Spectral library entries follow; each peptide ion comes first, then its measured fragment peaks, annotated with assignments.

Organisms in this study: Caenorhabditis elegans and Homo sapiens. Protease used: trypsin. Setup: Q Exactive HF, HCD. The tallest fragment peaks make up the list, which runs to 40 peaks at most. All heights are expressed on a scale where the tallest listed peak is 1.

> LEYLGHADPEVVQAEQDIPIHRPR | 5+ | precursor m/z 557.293
peak 200.1395 / 0.12 (int. VQ-CO),
peak 201.1243 / 0.11,
peak 215.1392 / 0.22 (a2),
peak 217.0818 / 0.11,
peak 227.1028 / 0.12 (int. PE),
peak 228.1350 / 0.15 (int. VQ),
peak 233.1285 / 0.11,
peak 243.1334 / 0.23 (b2),
peak 244.0921 / 0.12 (int. QD),
peak 272.1724 / 0.14 (y2),
peak 379.7232 / 0.12 (y6-NH3^2),
peak 388.2381 / 0.56 (y6^2),
peak 444.7802 / 0.75 (y7^2),
peak 469.2575 / 0.12,
peak 481.2578 / 0.11,
peak 500.7680 / 0.10,
peak 502.2950 / 0.24 (y8^2),
peak 563.2654 / 0.17 (b10^2),
peak 566.3240 / 0.43 (y9^2),
peak 585.2990 / 0.09,
peak 600.3007 / 0.12,
peak 621.8437 / 0.13 (y10-H2O^2),
peak 630.8461 / 0.33 (y10^2),
peak 657.2962 / 0.13,
peak 666.3635 / 0.69 (y11^2),
peak 713.3688 / 0.13 (b6),
peak 714.3419 / 0.29,
peak 721.3950 / 0.10 (y12-H2O^2),
peak 721.8834 / 0.30 (y12-NH3^2),
peak 730.3928 / 0.27 (y12^2),
peak 758.4401 / 0.19 (y6-NH3),
peak 775.4745 / 0.17 (y6),
peak 814.4824 / 0.10,
peak 843.3794 / 0.16,
peak 883.3920 / 0.18,
peak 899.4276 / 0.27 (b8),
peak 930.4152 / 1.00,
peak 944.4444 / 0.13,
peak 1125.5216 / 0.48 (b10),
peak 1224.6022 / 0.16 (b11)
Reliability: 99%

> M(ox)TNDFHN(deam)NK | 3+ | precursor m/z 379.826
peak 84.0451 / 0.76,
peak 84.0814 / 0.90 (Imm-K-NH3),
peak 86.0970 / 0.26,
peak 87.0560 / 0.19 (Imm-N),
peak 88.0400 / 0.16 (Imm-D),
peak 101.0716 / 0.11,
peak 102.0553 / 0.18,
peak 110.0717 / 0.90 (Imm-H),
peak 120.0812 / 0.43 (Imm-F),
peak 128.0707 / 0.08,
peak 129.0663 / 0.17,
peak 129.1025 / 1.00 (y1-H2O),
peak 130.0866 / 0.42 (y1-NH3),
peak 147.1130 / 0.58 (y1),
peak 157.0970 / 0.09,
peak 175.1198 / 0.12,
peak 184.0720 / 0.11,
peak 198.0881 / 0.13,
peak 202.0828 / 0.08 (int. ND-CO),
peak 209.0921 / 0.11,
peak 210.0551 / 0.08,
peak 226.0826 / 0.12,
peak 226.1188 / 0.15,
peak 230.0777 / 0.15 (int. ND),
peak 244.1297 / 0.15 (y2-NH3),
peak 253.0939 / 0.17 (int. HN(deam)),
peak 257.1232 / 0.25 (y4^2),
peak 261.1558 / 0.63 (y2),
peak 285.1335 / 0.17 (int. FH),
peak 319.1346 / 0.09,
peak 330.6577 / 0.22 (y5^2),
peak 341.1076 / 0.13,
peak 367.1353 / 0.09 (int. HN(deam)N),
peak 376.1828 / 0.37 (y3),
peak 388.1722 / 0.13 (y6^2),
peak 400.1626 / 0.14 (int. DFH),
peak 436.6817 / 0.13 (y7-NH3^2),
peak 445.1927 / 0.14 (y7^2),
peak 513.2432 / 0.22 (y4),
peak 515.1889 / 0.10 (int. DFHN(deam))
Reliability: 95%